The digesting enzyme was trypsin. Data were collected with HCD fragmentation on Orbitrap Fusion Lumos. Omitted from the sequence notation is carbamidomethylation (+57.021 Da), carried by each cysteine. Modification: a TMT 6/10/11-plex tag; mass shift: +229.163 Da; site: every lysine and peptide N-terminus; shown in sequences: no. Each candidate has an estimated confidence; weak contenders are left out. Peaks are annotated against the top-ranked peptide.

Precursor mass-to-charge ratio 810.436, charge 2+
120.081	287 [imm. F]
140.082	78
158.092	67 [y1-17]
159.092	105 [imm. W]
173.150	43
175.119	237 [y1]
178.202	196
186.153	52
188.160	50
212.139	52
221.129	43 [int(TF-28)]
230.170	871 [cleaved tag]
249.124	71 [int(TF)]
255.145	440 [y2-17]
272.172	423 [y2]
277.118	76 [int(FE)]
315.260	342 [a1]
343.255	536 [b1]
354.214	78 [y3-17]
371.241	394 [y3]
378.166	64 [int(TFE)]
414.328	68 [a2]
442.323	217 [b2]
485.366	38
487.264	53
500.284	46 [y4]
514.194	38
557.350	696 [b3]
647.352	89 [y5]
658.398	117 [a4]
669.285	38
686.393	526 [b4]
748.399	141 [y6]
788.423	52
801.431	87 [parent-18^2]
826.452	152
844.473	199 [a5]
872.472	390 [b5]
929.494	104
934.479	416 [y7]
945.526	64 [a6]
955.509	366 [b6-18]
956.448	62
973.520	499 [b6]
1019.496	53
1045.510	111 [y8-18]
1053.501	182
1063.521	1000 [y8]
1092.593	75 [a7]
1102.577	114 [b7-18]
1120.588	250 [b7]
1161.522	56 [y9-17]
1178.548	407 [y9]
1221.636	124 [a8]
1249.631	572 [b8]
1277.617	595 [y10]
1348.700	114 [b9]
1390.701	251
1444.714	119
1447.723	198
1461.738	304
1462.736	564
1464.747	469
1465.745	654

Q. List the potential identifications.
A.
1. LVDEWTFEVPR, probability 99%

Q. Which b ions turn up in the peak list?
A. b1, b2, b3, b4, b5, b6, b7, b8 and b9.

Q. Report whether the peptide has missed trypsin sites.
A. No missed sites.

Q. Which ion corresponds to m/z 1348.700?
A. At m/z 1348.700 the ion is b9, which denotes the first 9 residues (LVDEWTFEV), charge 1+.

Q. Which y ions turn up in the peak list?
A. y1, y2, y3, y4, y5, y6, y7, y8, y9 and y10.